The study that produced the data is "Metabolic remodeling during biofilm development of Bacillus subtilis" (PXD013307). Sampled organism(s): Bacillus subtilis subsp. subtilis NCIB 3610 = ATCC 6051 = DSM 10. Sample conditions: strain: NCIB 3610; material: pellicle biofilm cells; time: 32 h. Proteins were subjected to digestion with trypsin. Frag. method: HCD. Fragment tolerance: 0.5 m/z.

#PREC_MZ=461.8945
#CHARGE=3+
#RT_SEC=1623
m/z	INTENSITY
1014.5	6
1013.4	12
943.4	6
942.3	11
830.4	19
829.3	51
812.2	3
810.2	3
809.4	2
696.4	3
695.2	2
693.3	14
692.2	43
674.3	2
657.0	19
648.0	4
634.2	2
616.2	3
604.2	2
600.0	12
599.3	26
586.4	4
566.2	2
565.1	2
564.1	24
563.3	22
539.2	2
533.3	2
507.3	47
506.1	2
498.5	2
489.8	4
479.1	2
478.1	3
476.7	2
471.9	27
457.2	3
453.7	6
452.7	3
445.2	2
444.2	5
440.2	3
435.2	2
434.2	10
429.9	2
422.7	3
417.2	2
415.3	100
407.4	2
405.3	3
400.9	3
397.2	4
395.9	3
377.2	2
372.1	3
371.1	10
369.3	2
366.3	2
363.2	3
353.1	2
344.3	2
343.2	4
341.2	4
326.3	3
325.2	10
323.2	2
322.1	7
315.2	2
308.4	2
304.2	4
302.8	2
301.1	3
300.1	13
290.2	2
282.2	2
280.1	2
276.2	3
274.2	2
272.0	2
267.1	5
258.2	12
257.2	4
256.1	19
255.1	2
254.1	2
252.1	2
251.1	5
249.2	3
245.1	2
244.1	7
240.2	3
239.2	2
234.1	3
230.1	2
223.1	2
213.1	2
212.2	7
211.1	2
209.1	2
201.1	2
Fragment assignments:
274.2  y2
434.2  y3
563.3  y4
692.2  y5
829.3  y6
415.3  y6++
942.3  y7
471.9  y7++
1013.4  y8
507.3  y8++
564.1  y9++
599.3  y10++
657.0  y11++
258.2  b3
371.1  b4
256.1  y2-H2O
417.2  y3-NH3
353.1  b4-H2O
372.1  b4 M+1
435.2  y3 M+1
693.3  y5 M+1
830.4  y6 M+1
943.4  y7 M+1
1014.5  y8 M+1
Proposed sequence: ADALAIHEEC[Carbamidomethyl]VR
Match confidence: very strong, 99%
Molecular formula: C57H94N18O20S
Monoisotopic mass: 1382.6612 Da
Bond coverage: 10 of 11
Residues the ladder does not order: V11-R12